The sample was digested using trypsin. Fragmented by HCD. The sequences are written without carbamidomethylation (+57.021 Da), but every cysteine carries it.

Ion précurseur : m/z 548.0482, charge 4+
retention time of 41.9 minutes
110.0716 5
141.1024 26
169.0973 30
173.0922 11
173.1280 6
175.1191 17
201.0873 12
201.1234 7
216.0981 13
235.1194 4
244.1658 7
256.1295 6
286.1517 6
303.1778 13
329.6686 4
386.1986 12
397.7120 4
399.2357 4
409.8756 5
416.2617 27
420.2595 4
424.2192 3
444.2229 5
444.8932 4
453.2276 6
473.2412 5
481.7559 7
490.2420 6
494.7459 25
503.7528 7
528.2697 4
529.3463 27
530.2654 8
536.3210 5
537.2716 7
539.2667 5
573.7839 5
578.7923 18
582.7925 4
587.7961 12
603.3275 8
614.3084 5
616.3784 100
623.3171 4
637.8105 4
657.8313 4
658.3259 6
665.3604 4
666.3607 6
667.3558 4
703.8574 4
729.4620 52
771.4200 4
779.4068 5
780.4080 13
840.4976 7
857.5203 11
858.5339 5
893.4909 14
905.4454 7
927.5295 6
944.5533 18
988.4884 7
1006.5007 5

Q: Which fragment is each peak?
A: {"175.1191": "y1 +R", "303.1778": "y2 +Q", "416.2617": "y3 +L", "529.3463": "y4 +L", "616.3784": "y5 +S", "729.4620": "y6 +L", "857.5203": "y7 +Q", "944.5533": "y8 +S", "169.0973": "b2 +PA", "424.2192": "b5 +PAS", "658.3259": "b7 +PH", "329.6686": "b7 2+", "771.4200": "b8 +I", "473.2412": "b10 2+ +SS", "537.2716": "b11 2+ +Q", "587.7961": "b12 2+ +T", "623.3171": "b13 2+ +A", "286.1517": "y2-NH3", "399.2357": "y3-NH3", "840.4976": "y7-NH3", "420.2595": "y7-H2O 2+", "927.5295": "y8-NH3", "528.2697": "b11-H2O 2+", "578.7923": "b12-H2O 2+", "614.3084": "b13-H2O 2+", "657.8313": "b14-H2O 2+", "141.1024": "a2", "173.0922": "internal TA", "173.1280": "internal IS-CO", "201.1234": "internal IS", "216.0981": "internal SQ", "235.1194": "internal PH", "256.1295": "internal PAS", "490.2420": "internal PASPH", "603.3275": "internal PASPHI", "110.0716": "immonium H"}

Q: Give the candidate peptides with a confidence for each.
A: PAPASPHISSQTASQLSLLQR
Probability: 0.99

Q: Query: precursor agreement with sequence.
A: Against the calculated m/z of 548.0473, the error is +1.7 ppm.

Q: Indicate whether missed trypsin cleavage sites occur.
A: Missed sites: 0.

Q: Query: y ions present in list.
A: y1, y2, y3, y4, y5, y6, y7 and y8.